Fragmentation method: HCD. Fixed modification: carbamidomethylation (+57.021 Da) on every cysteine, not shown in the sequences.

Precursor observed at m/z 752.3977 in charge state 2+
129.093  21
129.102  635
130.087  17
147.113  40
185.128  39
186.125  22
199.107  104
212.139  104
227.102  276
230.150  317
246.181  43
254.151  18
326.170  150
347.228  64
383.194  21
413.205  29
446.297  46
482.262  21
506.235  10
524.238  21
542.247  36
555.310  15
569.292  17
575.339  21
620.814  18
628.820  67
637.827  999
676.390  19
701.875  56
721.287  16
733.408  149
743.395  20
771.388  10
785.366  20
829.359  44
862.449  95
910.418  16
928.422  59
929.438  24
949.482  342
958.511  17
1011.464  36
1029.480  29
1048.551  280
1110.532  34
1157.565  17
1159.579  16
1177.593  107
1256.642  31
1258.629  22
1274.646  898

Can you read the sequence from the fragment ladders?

With a charge of 2+, the precursor at m/z 752.3977 amounts to 1502.781 Da as a neutral molecule.

y ladder, read from the C-terminal end, beginning with water plus a proton (19.018):
y1 147.113: +128.095 = K
y2 246.181: +99.068 = V
y3 347.228: +101.047 = T
y4 446.297: +99.069 = V
y5 575.339: +129.042 = E
y6 676.390: +101.051 = T
y7 733.408: +57.018 = G
y8 862.449: +129.041 = E
y9 949.482: +87.033 = S
y10 1048.551: +99.069 = V
y11 1177.593: +129.042 = E
y12 1274.646: +97.053 = P
Subtracting the last y ion from MH+: 229.14 = possibly K + T

For the b series, read from the N-terminus and start from a proton (1.007):
b2 230.150: +229.143 = possibly K + T
b? 555.310: +325.160 = a stretch of undetermined residues
b? 771.388: +216.078 = possibly D + T, or E + S
b? 1157.565: +386.177 = a stretch of undetermined residues
What remains between the final b ion and the whole peptide (MH+, less water)? 328.21 = a stretch of undetermined residues

So far the sequence reads [gap 229.143]PEVSEGTEVTVK, with masses in place of the unread parts.

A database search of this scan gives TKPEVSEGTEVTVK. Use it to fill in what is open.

TK accounts for the 229.143 gap (calc. 229.143).
Its calculated mass is 1502.783 Da, and the precursor gives 1502.781.

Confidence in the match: high
What each peak is:
129.10 y1-H2O
130.09 y1-NH3
147.11 y1
199.11 internal PE-CO
212.14 b2-H2O
227.10 internal PE
230.15 b2
246.18 y2
326.17 internal PEV
347.23 y3
413.21 internal PEVS
446.30 y4
542.25 internal PEVSE
555.31 b5
575.34 y5
628.82 y12-H2O++
637.83 y12++
676.39 y6
701.88 y13++
733.41 y7
743.40 precursor-H2O++
771.39 b7
862.45 y8
949.48 y9
1048.55 y10
1157.57 b11
1159.58 y11-H2O
1177.59 y11
1256.64 y12-H2O
1274.65 y12